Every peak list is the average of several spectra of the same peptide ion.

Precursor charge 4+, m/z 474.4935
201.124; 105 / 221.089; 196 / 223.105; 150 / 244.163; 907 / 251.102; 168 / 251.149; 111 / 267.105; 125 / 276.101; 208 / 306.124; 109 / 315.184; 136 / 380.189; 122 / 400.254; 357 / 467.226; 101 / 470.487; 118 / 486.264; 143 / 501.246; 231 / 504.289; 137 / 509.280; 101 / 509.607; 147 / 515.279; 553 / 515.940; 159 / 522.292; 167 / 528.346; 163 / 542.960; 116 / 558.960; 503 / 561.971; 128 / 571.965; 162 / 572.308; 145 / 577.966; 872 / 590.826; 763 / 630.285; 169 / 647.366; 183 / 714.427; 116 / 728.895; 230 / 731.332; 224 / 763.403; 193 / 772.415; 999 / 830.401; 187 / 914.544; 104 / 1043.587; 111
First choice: YGMSYIHETVWKGVPK [99%]
Modifications: none; Formula: C89H131N21O23S; Calculated monoisotopic mass: 1893.9447 Da; Bonds covered: 12 of 15; Taxon: Zea mays; Order taken from the database: T9-V10, G13-V14, P15-K16
Fragment matches:
int(TV) 201.124
b(2) 221.089
int(SY-CO) 223.105
y(2) 244.163
int(SY) 251.102
int(IH) 251.149
int(HE) 267.105
int(GMS) 276.101
int(WK) 315.184
int(IHE) 380.189
y(4) 400.254
int(HETV) 467.226
y(12)(3+) 486.264
int(SYIH) 501.246
y(13)(3+) 515.279
y(9)(2+) 522.292
y(5) 528.346
y(14)(3+) 558.960
y(15)(3+) 577.966
y(10)(2+) 590.826
y(11)(2+) 647.366
y(6) 714.427
y(12)(2+) 728.895
y(13)-H2O(2+) 763.403
y(13)(2+) 772.415
y(8) 914.544
y(9) 1043.587

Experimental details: organism=Zea mays. Fragmented using CID.